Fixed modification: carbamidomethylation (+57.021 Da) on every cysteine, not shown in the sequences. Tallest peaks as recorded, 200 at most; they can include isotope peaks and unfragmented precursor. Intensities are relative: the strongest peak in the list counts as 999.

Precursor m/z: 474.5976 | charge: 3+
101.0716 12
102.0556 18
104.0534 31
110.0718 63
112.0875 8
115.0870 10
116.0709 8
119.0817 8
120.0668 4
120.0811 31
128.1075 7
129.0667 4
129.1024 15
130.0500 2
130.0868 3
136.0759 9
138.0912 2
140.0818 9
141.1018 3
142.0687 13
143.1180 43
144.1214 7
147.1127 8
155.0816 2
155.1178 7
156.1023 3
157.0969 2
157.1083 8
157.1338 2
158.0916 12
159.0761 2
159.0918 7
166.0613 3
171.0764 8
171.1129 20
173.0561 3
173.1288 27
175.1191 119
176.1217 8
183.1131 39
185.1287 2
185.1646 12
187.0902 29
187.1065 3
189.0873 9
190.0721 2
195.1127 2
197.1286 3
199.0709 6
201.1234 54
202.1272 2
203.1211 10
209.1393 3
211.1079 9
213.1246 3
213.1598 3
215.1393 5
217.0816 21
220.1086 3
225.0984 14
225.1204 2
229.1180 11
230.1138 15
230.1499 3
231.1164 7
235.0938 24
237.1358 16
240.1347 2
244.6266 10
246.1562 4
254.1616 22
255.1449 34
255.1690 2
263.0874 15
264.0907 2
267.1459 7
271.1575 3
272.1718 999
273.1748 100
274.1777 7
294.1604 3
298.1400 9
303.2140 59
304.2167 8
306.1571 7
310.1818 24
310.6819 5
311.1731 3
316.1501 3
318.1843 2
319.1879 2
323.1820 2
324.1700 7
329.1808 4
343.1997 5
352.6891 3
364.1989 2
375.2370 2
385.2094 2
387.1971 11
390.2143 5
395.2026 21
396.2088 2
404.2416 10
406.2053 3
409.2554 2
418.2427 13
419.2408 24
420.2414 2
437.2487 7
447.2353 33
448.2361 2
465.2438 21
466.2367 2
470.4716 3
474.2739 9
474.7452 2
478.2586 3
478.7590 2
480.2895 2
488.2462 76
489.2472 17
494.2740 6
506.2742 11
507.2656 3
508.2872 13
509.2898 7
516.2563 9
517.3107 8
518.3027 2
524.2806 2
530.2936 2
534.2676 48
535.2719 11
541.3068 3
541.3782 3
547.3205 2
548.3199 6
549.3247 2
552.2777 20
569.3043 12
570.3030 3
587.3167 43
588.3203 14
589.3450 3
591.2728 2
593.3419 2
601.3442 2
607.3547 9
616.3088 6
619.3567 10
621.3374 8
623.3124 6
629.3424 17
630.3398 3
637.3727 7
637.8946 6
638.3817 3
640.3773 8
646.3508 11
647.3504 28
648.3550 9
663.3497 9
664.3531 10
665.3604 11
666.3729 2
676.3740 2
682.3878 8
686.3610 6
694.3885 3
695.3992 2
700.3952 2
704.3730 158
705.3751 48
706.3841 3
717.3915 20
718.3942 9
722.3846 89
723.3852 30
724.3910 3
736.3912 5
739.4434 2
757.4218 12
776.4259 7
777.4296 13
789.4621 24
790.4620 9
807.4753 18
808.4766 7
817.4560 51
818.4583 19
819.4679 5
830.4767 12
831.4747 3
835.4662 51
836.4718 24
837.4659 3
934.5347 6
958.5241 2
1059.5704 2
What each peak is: 102.0556 [a1]; 110.0718 [immonium H]; 112.0875 [immonium R-NH3]; 143.1180 [internal-LG-CO]; 144.1214 [internal-LG-CO+i]; 157.1083 [y1-H2O]; 158.0916 [y1-NH3]; 171.1129 [internal-LG]; 175.1191 [y1]; 176.1217 [y1+i]; 185.1646 [internal-LV-CO]; 189.0873 [internal-TD-CO]; 199.0709 [internal-TD-H2O]; 201.1234 [a2]; 202.1272 [a2+i]; 209.1393 [internal-VH-CO]; 211.1079 [b2-H2O]; 213.1598 [internal-LV]; 217.0816 [internal-TD]; 225.0984 [internal-HS]; 229.1180 [b2]; 237.1358 [internal-VH]; 244.6266 [y4(2+)]; 254.1616 [y2-H2O]; 255.1449 [y2-NH3]; 272.1718 [y2]; 273.1748 [y2+i]; 274.1777 [y2+2i]; 294.1604 [y5(2+)]; 298.1400 [internal-VTD-H2O]; 316.1501 [internal-VTD]; 352.6891 [b7-H2O(2+)]; 387.1971 [y3]; 395.2026 [internal-HSLG]; 396.2088 [internal-HSLG+i]; 418.2427 [b8(2+)]; 437.2487 [a4]; 447.2353 [b4-H2O]; 448.2361 [b4-H2O+i]; 465.2438 [b4]; 488.2462 [y4]; 489.2472 [y4+i]; 524.2806 [a5]; 534.2676 [b5-H2O]; 535.2719 [b5-H2O+i]; 552.2777 [b5]; 569.3043 [y5-H2O]; 570.3030 [y5-H2O+i]; 587.3167 [y5]; 588.3203 [y5+i]; 647.3504 [b6-H2O]; 648.3550 [b6-H2O+i]; 665.3604 [b6]; 682.3878 [y6-H2O]; 694.3885 [a7]; 700.3952 [y6]; 704.3730 [b7-H2O]; 705.3751 [b7-H2O+i]; 706.3841 [b7-H2O+2i]; 722.3846 [b7]; 723.3852 [b7+i]; 724.3910 [b7+2i]; 757.4218 [y7]; 807.4753 [a8]; 808.4766 [a8+i]; 817.4560 [b8-H2O]; 818.4583 [b8-H2O+i]; 819.4679 [b8-H2O+2i]; 835.4662 [b8]; 836.4718 [b8+i]; 934.5347 [b9]
Peptide call: EVVHSLGLVTDPR
Est. probability: 99%
Monoisotopic mass: 1420.7674 Da; Precursor mass error: +2.5 ppm; Explained intensity: 73%; Backbone bonds with an ion: 10 of 12; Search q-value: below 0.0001; Neutral mass: 1420.771 Da; Stretches of unproven order: E1-V2, V3-H4

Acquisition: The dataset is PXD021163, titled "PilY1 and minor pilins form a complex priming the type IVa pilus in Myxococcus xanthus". The sample derives from Myxococcus xanthus DK 1622. Conditions of this sample: strain: DK1622 derivative. Enzymatic digestion was performed using trypsin. Recorded on Q Exactive.